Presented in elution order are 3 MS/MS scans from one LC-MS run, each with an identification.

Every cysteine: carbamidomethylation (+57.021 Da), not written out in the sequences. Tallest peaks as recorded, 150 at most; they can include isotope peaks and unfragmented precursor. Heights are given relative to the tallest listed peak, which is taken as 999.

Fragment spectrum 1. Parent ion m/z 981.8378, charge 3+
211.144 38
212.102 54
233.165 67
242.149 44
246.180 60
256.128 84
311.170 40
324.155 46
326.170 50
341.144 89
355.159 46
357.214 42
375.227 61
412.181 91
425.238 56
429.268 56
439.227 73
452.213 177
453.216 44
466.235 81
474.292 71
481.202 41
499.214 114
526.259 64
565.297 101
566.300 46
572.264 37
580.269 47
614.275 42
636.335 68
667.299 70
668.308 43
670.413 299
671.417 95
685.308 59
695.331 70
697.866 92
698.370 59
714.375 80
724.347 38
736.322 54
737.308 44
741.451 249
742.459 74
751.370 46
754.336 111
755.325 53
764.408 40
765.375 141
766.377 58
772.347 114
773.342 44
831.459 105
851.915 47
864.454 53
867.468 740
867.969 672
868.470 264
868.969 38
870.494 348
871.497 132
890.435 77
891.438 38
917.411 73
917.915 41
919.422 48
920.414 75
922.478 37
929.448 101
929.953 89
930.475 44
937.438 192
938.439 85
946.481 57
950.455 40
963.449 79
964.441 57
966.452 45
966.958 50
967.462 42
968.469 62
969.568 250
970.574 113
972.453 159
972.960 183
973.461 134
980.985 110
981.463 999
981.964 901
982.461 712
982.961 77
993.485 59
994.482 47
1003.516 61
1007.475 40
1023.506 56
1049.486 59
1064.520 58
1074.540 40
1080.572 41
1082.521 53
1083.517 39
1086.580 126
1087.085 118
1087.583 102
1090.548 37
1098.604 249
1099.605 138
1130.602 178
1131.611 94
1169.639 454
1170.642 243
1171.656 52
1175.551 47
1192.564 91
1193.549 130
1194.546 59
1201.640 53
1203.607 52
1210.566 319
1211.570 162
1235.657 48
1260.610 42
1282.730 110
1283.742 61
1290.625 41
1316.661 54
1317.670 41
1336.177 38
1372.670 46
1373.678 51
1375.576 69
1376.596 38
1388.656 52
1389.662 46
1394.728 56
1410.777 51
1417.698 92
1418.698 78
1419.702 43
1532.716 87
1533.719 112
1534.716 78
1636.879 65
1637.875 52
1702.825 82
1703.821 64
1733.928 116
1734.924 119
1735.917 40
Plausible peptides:
* SSVPNEASPVNQPPEQIAEVEAPVVEVK [near certain]
What each peak is: [(212.10, "internal PN"), (242.15, "internal QI"), (246.18, "y2"), (256.13, "b3-18"), (311.17, "internal VPN"), (324.16, "internal PPE"), (341.14, "internal PNE"), (355.16, "internal PEQ"), (357.21, "y3-18"), (375.23, "y3"), (412.18, "internal PNEA"), (425.24, "internal PVVE"), (439.23, "internal PVNQ"), (452.21, "internal QPPE"), (453.22, "internal QPPE isotope"), (474.29, "y4"), (499.21, "internal PNEAS"), (565.30, "internal PPEQI"), (566.30, "internal PPEQI isotope"), (614.28, "b6"), (636.34, "internal PPEQIA"), (667.30, "b7-18"), (668.31, "b7-18 isotope"), (670.41, "y6"), (671.42, "y6 isotope"), (685.31, "b7"), (741.45, "y7"), (742.46, "y7 isotope"), (754.34, "b8-18"), (755.33, "b8-17"), (772.35, "b8"), (867.47, "y16(2+)"), (867.97, "y16(2+) isotope"), (868.47, "y16(2+) 2nd isotope"), (868.97, "y16(2+) 3rd isotope"), (870.49, "y8"), (871.50, "y8 isotope"), (950.46, "b10-18"), (968.47, "b10"), (969.57, "y9"), (970.57, "y9 isotope"), (1082.52, "b11"), (1083.52, "b11 isotope"), (1086.58, "y20(2+)"), (1087.09, "y20(2+) isotope"), (1087.58, "y20(2+) 2nd isotope"), (1098.60, "y10"), (1099.61, "y10 isotope"), (1169.64, "y11"), (1170.64, "y11 isotope"), (1192.56, "b12-18"), (1193.55, "b12-17"), (1194.55, "b12-17 isotope"), (1210.57, "b12"), (1211.57, "b12 isotope"), (1282.73, "y12"), (1283.74, "y12 isotope"), (1410.78, "y13"), (1533.72, "b15"), (1534.72, "b15 isotope"), (1636.88, "y15"), (1637.88, "y15 isotope"), (1733.93, "y16"), (1734.92, "y16 isotope"), (1735.92, "y16 2nd isotope")]

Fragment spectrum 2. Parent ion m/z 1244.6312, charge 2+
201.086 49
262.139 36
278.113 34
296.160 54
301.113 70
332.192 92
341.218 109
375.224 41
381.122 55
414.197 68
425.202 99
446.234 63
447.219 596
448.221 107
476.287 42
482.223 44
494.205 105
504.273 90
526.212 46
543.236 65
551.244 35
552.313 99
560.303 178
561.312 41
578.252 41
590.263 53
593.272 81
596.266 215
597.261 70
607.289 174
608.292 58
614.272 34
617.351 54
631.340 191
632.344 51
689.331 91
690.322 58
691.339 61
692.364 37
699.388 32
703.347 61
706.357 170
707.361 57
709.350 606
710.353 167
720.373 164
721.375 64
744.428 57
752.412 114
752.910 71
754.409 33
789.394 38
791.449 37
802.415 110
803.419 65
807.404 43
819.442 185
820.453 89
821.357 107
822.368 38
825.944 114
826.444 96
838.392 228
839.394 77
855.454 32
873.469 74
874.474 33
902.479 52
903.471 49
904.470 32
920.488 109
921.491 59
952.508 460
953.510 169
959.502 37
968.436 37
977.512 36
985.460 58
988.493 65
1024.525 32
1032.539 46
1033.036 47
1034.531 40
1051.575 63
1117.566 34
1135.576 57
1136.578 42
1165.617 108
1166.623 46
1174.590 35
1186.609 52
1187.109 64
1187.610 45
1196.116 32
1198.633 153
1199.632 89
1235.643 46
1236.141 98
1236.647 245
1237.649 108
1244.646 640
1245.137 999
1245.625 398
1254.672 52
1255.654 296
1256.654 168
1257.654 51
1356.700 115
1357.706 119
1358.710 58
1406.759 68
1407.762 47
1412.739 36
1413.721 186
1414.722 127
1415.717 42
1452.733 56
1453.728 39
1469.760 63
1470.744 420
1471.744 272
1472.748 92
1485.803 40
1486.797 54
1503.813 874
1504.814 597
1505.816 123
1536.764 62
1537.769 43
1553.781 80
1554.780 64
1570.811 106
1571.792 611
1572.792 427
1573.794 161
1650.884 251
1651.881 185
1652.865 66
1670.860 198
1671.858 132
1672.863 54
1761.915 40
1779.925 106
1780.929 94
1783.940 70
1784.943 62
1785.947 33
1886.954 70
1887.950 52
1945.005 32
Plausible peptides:
* [Gln->pyro-Glu]-QLAEGNLEFPGLANVPTHLELDK [very likely]
What each peak is: [(201.09, "internal AE"), (262.14, "y2"), (296.16, "b3"), (301.11, "internal EGN"), (375.22, "y3"), (414.20, "internal EGNL"), (425.20, "b4"), (482.22, "b5"), (552.31, "internal PGLANV"), (578.25, "b6-18"), (596.27, "b6"), (617.35, "y5"), (691.34, "b7-18"), (709.35, "b7"), (710.35, "b7 isotope"), (752.41, "y14(2+)"), (752.91, "y14(2+) isotope"), (754.41, "y6"), (821.36, "b8-17"), (822.37, "b8-17 isotope"), (825.94, "y15(2+)"), (826.44, "y15(2+) isotope"), (838.39, "b8"), (839.39, "b8 isotope"), (855.45, "y7"), (952.51, "y8"), (953.51, "y8 isotope"), (968.44, "b9-17"), (985.46, "b9"), (1032.54, "y19(2+)"), (1033.04, "y19(2+) isotope"), (1051.58, "y9"), (1165.62, "y10"), (1166.62, "y10 isotope"), (1236.65, "y11"), (1237.65, "y11 isotope"), (1406.76, "y13"), (1407.76, "y13 isotope"), (1485.80, "y14-18"), (1486.80, "y14-17"), (1503.81, "y14"), (1504.81, "y14 isotope"), (1505.82, "y14 2nd isotope"), (1536.76, "b15"), (1537.77, "b15 isotope"), (1650.88, "y15"), (1651.88, "y15 isotope"), (1761.92, "y16-18"), (1779.93, "y16"), (1780.93, "y16 isotope")]

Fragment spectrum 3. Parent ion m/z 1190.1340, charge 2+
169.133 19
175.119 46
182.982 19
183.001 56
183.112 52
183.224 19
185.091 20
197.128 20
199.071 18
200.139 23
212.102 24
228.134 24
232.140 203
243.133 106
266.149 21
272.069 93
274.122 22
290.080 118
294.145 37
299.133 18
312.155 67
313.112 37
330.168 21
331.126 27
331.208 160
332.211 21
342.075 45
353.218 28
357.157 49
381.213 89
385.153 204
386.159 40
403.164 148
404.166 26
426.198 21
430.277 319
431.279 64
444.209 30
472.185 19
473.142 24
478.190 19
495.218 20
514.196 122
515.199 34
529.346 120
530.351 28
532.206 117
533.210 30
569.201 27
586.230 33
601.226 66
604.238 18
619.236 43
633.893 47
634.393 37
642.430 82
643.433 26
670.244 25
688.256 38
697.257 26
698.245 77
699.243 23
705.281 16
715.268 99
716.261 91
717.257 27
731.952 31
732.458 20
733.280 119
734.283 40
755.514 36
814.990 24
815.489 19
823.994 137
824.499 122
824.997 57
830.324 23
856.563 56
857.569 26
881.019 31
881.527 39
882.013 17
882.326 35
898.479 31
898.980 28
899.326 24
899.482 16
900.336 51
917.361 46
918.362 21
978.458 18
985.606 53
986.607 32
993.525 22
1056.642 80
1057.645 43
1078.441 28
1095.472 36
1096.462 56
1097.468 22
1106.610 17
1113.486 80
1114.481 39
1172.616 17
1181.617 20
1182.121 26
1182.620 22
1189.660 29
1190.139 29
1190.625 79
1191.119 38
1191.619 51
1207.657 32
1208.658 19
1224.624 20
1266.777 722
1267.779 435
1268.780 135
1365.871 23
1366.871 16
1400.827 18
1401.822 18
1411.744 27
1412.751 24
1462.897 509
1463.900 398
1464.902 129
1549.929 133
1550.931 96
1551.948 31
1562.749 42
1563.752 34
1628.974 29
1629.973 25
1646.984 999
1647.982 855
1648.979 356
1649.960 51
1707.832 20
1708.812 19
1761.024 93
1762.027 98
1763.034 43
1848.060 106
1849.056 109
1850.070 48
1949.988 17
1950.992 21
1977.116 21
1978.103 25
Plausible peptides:
* ECLESNPSPVPLAETLLVVVGR [near certain]
What each peak is: [(169.13, "internal PV-28"), (175.12, "y1"), (185.09, "internal PS"), (197.13, "internal PV"), (212.10, "internal NP"), (232.14, "y2"), (243.13, "internal LE"), (272.07, "b2-18"), (274.12, "internal CL"), (290.08, "b2"), (299.13, "internal SNP"), (312.16, "internal LES-18"), (313.11, "internal ESN-18"), (330.17, "internal LES"), (331.13, "internal ESN"), (331.21, "y3"), (332.21, "y3 isotope"), (381.21, "internal PSPV"), (385.15, "b3-18"), (386.16, "b3-18 isotope"), (403.16, "b3"), (404.17, "b3 isotope"), (430.28, "y4"), (431.28, "y4 isotope"), (444.21, "internal LESN"), (514.20, "b4-18"), (515.20, "b4-18 isotope"), (529.35, "y5"), (530.35, "y5 isotope"), (532.21, "b4"), (533.21, "b4 isotope"), (601.23, "b5-18"), (619.24, "b5"), (633.89, "y12(2+)"), (634.39, "y12(2+) isotope"), (642.43, "y6"), (643.43, "y6 isotope"), (715.27, "b6-18"), (716.26, "b6-17"), (731.95, "y14(2+)"), (732.46, "y14(2+) isotope"), (733.28, "b6"), (734.28, "b6 isotope"), (755.51, "y7"), (814.99, "y16-18(2+)"), (815.49, "y16-18(2+) isotope"), (823.99, "y16(2+)"), (824.50, "y16(2+) isotope"), (825.00, "y16(2+) 2nd isotope"), (856.56, "y8"), (857.57, "y8 isotope"), (881.02, "y17(2+)"), (881.53, "y17(2+) isotope"), (900.34, "b8-17"), (917.36, "b8"), (918.36, "b8 isotope"), (985.61, "y9"), (986.61, "y9 isotope"), (1056.64, "y10"), (1057.65, "y10 isotope"), (1095.47, "b10-18"), (1096.46, "b10-17"), (1097.47, "b10-17 isotope"), (1113.49, "b10"), (1114.48, "b10 isotope"), (1181.62, "parent-17(2+)"), (1182.12, "parent-17(2+) isotope"), (1182.62, "parent-17(2+) 2nd isotope"), (1190.14, "parent(2+)"), (1266.78, "y12"), (1267.78, "y12 isotope"), (1268.78, "y12 2nd isotope"), (1462.90, "y14"), (1463.90, "y14 isotope"), (1464.90, "y14 2nd isotope"), (1549.93, "y15"), (1550.93, "y15 isotope"), (1551.95, "y15 2nd isotope"), (1628.97, "y16-18"), (1629.97, "y16-18 isotope"), (1646.98, "y16"), (1647.98, "y16 isotope"), (1648.98, "y16 2nd isotope"), (1761.02, "y17"), (1762.03, "y17 isotope"), (1763.03, "y17 2nd isotope"), (1848.06, "y18"), (1849.06, "y18 isotope"), (1850.07, "y18 2nd isotope"), (1949.99, "b18"), (1950.99, "b18 isotope"), (1977.12, "y19"), (1978.10, "y19 isotope")]

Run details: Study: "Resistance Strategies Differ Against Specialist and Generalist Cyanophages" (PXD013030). The sample: organism: Synechococcus; treatment: cyanophage infection. The proteins underwent trypsin digestion. The peptide ions were fragmented by HCD; the mass spectrometer was Q Exactive.